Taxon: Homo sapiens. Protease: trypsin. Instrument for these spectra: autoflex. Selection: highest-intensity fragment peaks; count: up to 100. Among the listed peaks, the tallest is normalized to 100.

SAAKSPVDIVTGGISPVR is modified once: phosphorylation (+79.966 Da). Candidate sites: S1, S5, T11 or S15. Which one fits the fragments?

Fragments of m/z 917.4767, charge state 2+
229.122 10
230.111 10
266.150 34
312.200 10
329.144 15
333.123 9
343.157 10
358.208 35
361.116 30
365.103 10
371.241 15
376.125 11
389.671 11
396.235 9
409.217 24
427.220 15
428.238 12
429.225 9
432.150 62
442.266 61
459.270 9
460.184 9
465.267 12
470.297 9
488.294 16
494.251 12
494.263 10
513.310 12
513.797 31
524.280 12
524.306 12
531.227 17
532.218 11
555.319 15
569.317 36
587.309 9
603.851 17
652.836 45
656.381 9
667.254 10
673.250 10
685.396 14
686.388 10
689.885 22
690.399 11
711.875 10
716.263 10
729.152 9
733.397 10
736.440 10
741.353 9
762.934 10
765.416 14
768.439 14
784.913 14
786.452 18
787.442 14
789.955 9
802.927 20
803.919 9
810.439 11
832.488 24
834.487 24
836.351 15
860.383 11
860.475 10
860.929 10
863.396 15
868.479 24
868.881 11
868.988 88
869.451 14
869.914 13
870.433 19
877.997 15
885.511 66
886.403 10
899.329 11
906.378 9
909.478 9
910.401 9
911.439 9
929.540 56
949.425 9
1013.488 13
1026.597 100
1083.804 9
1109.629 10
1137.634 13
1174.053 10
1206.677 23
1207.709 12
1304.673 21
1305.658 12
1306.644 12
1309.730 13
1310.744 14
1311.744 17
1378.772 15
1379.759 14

The modified residue is S5: SAAKS[+79.9663]PVDIVTGGISPVR. Modification at S5 explains b3 at 230.111, b4 at 358.208 and y15²⁺ at 802.927; modification at S1 does not. The modification must be on S5, not on T11, to fit y8 at 786.452, b8 at 836.351 and y9 at 885.511. y8 at 786.452, b8 at 836.351 and y9 at 885.511 will fit S5 but will not fit S15.

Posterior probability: 0.99
Peaks accounted for:
mz,ion
230.111,b3
358.208,b4
371.241,y3
524.280,b6-H3PO4
685.396,y7
689.885,y14-H3PO4²⁺
768.439,y8-H2O
786.452,y8
802.927,y15²⁺
836.351,b8
868.479,p-H3PO4²⁺
885.511,y9
949.425,b9
1309.730,y13
1310.744,y13 13C
1311.744,y13 13C2
1378.772,y14-H3PO4